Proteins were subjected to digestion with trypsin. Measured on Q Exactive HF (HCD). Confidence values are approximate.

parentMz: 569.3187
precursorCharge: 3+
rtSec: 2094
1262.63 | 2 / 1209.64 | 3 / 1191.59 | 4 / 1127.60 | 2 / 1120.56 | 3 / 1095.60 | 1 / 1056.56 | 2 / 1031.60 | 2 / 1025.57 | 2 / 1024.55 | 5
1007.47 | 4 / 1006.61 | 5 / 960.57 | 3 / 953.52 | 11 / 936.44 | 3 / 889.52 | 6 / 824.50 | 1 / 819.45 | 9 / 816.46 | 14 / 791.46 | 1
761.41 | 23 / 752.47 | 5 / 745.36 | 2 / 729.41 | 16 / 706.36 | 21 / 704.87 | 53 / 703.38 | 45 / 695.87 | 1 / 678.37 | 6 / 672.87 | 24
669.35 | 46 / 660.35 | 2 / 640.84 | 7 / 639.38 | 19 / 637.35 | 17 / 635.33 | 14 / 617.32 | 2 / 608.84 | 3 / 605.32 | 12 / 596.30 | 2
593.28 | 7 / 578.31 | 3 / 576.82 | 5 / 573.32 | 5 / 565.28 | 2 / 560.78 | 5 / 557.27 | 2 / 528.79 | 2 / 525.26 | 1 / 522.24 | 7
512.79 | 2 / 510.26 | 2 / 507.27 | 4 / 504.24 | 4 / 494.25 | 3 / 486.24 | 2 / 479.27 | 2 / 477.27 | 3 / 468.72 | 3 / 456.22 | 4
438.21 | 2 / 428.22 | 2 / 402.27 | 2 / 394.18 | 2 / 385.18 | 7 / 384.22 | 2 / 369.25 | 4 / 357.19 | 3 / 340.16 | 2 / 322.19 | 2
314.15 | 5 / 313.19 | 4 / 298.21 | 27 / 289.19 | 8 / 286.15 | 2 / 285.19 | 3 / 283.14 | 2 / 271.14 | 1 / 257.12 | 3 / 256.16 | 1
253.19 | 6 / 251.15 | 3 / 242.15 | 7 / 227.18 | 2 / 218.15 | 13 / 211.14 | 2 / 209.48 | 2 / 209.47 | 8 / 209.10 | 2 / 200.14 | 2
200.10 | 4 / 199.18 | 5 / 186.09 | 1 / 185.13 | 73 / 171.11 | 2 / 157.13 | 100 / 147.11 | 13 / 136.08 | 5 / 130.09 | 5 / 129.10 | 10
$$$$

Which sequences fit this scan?
AIIAGAGGAAHLPGM[Oxidation]IAAK
Certainty: 99%
Competing matches: none in contention

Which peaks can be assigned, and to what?
147.11 -> y1, 218.15 -> y2, 289.19 -> y3, 402.27 -> y4, 703.38 -> y7, 816.46 -> y8, 953.52 -> y9, 477.27 -> y9++, 512.79 -> y10++, 1095.60 -> y11, 576.82 -> y12++, 1209.64 -> y13, 605.32 -> y13++, 640.84 -> y14++, 669.35 -> y15++, 704.87 -> y16++, 761.41 -> y17++, 185.13 -> b2, 298.21 -> b3, 369.25 -> b4, 129.10 -> y1-H2O, 130.09 -> y1-NH3, 200.14 -> y2-H2O, 639.38 -> y7-CH4SO, 752.47 -> y8-CH4SO, 889.52 -> y9-CH4SO, 960.57 -> y10-CH4SO, 1031.60 -> y11-CH4SO, 573.32 -> y13-CH4SO++, 608.84 -> y14-CH4SO++, 637.35 -> y15-CH4SO++, 672.87 -> y16-CH4SO++, 729.41 -> y17-CH4SO++, 157.13 -> a2, 186.09 -> int. GAG, 199.18 -> int. II-CO, 200.10 -> int. AGA, 209.10 -> int. AH, 211.14 -> int. LP, 227.18 -> int. II, 242.15 -> int. IAG, 251.15 -> int. HL, 256.16 -> int. IAA, 257.12 -> int. AGAG, 313.19 -> int. IAGA, 322.19 -> int. AHL, 486.24 -> int. PGM[Oxidation]IA, 557.27 -> int. PGM[Oxidation]IAA